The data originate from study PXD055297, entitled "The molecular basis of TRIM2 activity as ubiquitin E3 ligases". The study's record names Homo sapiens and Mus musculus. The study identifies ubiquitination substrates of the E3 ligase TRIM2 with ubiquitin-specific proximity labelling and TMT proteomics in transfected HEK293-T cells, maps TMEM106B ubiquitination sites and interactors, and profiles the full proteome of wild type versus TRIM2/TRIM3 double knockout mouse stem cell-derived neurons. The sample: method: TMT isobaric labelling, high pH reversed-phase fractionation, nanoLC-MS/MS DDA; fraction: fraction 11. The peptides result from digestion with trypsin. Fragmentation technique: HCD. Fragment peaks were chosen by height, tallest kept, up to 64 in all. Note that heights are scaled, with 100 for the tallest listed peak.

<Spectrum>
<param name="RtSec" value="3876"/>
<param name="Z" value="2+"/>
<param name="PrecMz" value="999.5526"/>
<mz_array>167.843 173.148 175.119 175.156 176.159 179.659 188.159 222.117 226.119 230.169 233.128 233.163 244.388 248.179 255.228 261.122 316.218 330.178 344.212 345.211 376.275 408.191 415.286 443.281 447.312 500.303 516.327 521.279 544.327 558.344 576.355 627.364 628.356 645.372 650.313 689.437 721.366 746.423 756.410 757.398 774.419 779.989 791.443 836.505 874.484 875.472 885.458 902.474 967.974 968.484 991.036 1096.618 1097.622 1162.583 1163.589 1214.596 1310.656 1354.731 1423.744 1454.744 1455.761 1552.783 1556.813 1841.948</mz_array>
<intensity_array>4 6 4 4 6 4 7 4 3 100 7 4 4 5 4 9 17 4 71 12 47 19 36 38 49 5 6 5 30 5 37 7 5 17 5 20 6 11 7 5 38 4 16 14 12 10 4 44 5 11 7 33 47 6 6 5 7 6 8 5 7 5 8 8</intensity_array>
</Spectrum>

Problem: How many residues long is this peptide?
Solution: Residues: 13.

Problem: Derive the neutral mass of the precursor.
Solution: In daltons, 1997.091, from (m/z − 1.00728) × 2.

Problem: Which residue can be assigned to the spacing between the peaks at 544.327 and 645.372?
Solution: That is a gap of 101.045, so it matches threonine (T) (residue mass 101.048).

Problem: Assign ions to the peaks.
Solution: 376.275 y1 +K(tmt), 447.312 y2 +A, 576.355 y3 +E, 689.437 y4 +I, 836.505 y5 +F, 1096.618 y7 +PY, 344.212 b1 +(tmt)-N, 443.281 b2 +V, 544.327 b3 +T, 645.372 b4 +T, 774.419 b5 +E, 902.474 b6 +Q, 1162.583 b8 +PY, 558.344 y3-H2O, 627.364 b4-H2O, 756.410 b5-H2O, 757.398 b5-NH3, 885.458 b6-NH3, 316.218 a1, 415.286 a2, 516.327 a3, 746.423 a5, 874.484 a6, 991.036 p-NH3++, 226.119 internal QP, 233.128 internal PY-CO, 261.122 internal PY, 408.191 internal PYF, 650.313 internal PYFIE, 230.169 intact tag, 1163.589 b8 13C

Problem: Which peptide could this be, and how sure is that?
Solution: (tmt)-NVTTEQPYFIEAK(tmt)
Match probability: 0.99
Also possible: none close

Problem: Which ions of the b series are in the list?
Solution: b1, b2, b3, b4, b5, b6 and b8.

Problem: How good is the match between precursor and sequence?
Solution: Error in ppm: +1.6 (calculated m/z 999.5510).